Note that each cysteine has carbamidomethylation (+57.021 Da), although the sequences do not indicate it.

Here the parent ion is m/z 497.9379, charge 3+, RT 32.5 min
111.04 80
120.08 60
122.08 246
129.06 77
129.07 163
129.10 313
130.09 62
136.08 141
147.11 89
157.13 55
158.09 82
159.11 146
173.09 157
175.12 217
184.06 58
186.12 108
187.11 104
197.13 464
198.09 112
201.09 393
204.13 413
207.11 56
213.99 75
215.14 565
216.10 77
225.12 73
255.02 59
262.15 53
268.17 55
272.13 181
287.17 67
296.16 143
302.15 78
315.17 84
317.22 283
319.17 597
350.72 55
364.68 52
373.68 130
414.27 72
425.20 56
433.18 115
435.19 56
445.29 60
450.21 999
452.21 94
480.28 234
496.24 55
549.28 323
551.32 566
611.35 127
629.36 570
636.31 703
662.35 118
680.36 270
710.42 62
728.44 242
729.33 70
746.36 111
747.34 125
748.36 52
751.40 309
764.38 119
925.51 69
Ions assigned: 175.12 [y1 +R], 262.15 [y2 +S], 319.17 [y3 +G], 450.21 [y4 +M], 549.28 [y5 +V], 636.31 [y6 +S], 764.38 [y7 +Q], 414.27 [b4], 629.36 [b7 +TGG], 728.44 [b8 +V], 158.09 [y1-NH3], 302.15 [y3-NH3], 433.18 [y4-NH3], 746.36 [y7-H2O], 747.34 [y7-NH3], 373.68 [y7-H2O++], 611.35 [b7-H2O], 710.42 [b8-H2O], 925.51 [b10-H2O], 159.11 [int SV-CO], 187.11 [int SV], 198.09 [int QS-H2O], 216.10 [int QS], 315.17 [int VQS]
Match: KSVVTGGVQSVMGSR [99%]
Molecular formula: C61H110N20O21S
Cleavages seen: 9 of 14
Order taken from the database: K1-V4, T5-G7

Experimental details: The specimen is from Homo sapiens. Fragmentation technique: HCD.